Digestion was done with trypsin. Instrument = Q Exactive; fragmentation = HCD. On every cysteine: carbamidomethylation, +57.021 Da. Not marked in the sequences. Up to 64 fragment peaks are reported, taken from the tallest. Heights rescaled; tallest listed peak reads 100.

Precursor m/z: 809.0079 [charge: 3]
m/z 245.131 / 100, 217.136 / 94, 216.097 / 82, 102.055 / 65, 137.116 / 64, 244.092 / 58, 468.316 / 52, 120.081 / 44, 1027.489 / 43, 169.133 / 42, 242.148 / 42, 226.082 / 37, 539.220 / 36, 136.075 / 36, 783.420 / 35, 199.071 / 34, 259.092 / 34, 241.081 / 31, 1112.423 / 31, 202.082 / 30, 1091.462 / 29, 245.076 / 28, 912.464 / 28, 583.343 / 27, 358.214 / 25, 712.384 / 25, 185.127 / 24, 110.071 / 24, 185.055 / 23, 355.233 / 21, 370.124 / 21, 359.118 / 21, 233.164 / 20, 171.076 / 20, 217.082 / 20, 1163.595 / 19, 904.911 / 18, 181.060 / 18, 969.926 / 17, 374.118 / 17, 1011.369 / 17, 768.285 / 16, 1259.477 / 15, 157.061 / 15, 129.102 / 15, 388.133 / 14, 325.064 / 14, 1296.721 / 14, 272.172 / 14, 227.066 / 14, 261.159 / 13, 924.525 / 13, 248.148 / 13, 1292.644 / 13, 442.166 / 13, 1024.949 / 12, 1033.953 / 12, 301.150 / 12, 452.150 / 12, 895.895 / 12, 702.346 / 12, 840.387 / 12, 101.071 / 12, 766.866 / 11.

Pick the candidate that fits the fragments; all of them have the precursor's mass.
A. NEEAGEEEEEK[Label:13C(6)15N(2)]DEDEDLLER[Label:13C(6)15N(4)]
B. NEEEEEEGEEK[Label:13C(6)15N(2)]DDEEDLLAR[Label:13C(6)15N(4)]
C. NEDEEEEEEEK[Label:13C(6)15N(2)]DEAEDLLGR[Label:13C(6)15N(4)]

Choice C (NEDEEEEEEEK[Label:13C(6)15N(2)]DEAEDLLGR[Label:13C(6)15N(4)]).

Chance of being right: 99%
Fragment annotation: 216.097 [a_2], 102.055 [immonium E], 244.092 [b_2], 468.316 [y_4], 1027.489 [y_9], 242.148 [y_2], 226.082 [b_2-H2O], 783.420 [y_7], 1091.462 [y_18^2], 912.464 [y_8], 583.343 [y_5], 712.384 [y_6], 185.127 [y_1], 355.233 [y_3], 370.124 [EEE-H2O internal], 359.118 [b_3], 1163.595 [y_10], 904.911 [y_15^2], 374.118 [EDE internal], 388.133 [EEE internal], 227.066 [b_2-NH3], 1292.644 [y_11], 1024.949 [y_17-H2O^2], 1033.953 [y_17^2], 895.895 [y_15-H2O^2], 702.346 [y_12-H2O^2], 840.387 [y_14^2], 766.866 [y_13-H2O^2]